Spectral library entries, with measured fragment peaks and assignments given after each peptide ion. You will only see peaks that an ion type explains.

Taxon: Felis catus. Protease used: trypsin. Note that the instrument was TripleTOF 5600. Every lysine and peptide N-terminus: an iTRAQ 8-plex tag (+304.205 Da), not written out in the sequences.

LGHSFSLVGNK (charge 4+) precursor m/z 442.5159
110.071	100	immonium H
341.202	31	b4-18^2
418.301	40	b1
451.325	47	y1
475.318	97	b2
605.347	13	y3-17
612.374	70	b3
671.416	22	a4
699.412	49	b4
828.468	22	b5-18
915.503	83	b6-18
933.500	42	b6
Conf.: 0.99

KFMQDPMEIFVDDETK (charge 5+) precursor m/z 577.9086
102.055	9	immonium E
201.104	13	internal PM-28
219.149	14	internal FV-28
229.100	13	internal PM
247.143	9	internal FV
305.209	18	whole tag
358.143	25	internal PME
451.317	68	y1
552.364	36	y2
737.512	33	b1
856.579	12	a2
884.578	31	b2
911.460	15	y5
1015.616	19	b3
1143.683	15	b4
1258.703	100	b5
1355.753	12	b6
1615.843	36	b8
Conf.: 0.99

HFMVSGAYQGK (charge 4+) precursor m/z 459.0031
101.070	10	immonium Q
110.071	39	immonium H
136.075	100	immonium Y
295.173	23	b2^2
414.269	12	a1
442.268	17	b1
451.314	30	y1
508.337	26	y2
561.350	7	a2
589.339	17	b2
619.370	8	y3-17
720.387	7	b3
945.495	10	b6-18
963.485	15	b6
Conf.: 0.99